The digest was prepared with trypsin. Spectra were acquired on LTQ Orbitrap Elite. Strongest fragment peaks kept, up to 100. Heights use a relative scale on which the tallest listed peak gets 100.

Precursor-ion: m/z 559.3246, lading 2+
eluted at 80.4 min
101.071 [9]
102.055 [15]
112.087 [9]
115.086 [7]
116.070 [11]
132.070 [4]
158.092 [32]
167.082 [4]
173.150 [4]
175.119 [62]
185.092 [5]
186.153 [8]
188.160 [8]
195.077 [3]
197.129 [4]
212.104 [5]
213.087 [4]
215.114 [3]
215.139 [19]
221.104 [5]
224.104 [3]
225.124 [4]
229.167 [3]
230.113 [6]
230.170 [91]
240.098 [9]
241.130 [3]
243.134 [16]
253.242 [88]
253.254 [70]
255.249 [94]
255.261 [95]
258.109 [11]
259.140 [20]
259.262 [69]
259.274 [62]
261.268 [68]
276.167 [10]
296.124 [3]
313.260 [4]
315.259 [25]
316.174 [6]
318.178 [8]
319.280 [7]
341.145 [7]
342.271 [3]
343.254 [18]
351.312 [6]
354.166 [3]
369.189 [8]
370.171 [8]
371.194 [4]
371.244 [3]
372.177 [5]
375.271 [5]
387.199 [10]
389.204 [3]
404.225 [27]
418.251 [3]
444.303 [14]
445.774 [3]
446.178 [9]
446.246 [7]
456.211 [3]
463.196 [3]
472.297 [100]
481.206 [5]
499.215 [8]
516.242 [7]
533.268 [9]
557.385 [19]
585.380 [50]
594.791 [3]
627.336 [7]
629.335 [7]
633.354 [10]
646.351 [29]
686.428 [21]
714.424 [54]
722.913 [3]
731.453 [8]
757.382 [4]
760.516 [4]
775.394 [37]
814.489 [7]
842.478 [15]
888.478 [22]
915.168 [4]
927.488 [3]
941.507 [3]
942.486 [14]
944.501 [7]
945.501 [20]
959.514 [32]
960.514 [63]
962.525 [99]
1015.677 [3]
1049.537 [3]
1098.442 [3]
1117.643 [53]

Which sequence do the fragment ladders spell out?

With m/z 559.3246 and charge 2+, the precursor has a neutral mass of 1116.635 Da.

y ions in order from the C-terminus, measured from water plus a proton (19.018):
y1 175.119: +156.101 = R
y2 276.167: +101.048 = T
y3 404.225: +128.058 = Q
y4 533.268: +129.043 = E
y5 646.351: +113.083 = L/I
y6 775.394: +129.043 = E
Going from the last y ion to the whole peptide (MH+): 342.25 = L/I with the terminal +229.16

b series from the N-terminal end, starting value H+ (1.007):
b1 343.254: +342.247 = L/I with the terminal +229.16
b2 472.297: +129.043 = E
b3 585.380: +113.083 = L/I
b4 714.424: +129.044 = E
b5 842.478: +128.054 = Q
Going from the last b ion to the whole peptide (MH+ minus water): 257.15 = perhaps R + T (order unknown)

The peptide matched here is (tmt)-IEIEQTR; its mass is calculated as 1116.634 Da. Note that the steps do not separate L from I.

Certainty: secure
Fragment annotation:
- immonium Q, 101.071
- immonium E, 102.055
- immonium R-NH3, 112.087
- y1-NH3, 158.092
- y1, 175.119
- intact tag, 230.170
- y2-NH3, 259.140
- y2, 276.167
- a1, 315.259
- b1, 343.254
- EIE-H2O internal, 354.166
- IEQ internal, 371.194
- EIE internal, 372.177
- y3-NH3, 387.199
- y3, 404.225
- a2, 444.303
- b2, 472.297
- y4-NH3, 516.242
- y4, 533.268
- a3, 557.385
- b3, 585.380
- y5, 646.351
- a4, 686.428
- b4, 714.424
- y6-H2O, 757.382
- y6, 775.394
- a5, 814.489
- b5, 842.478
- prec, 1117.643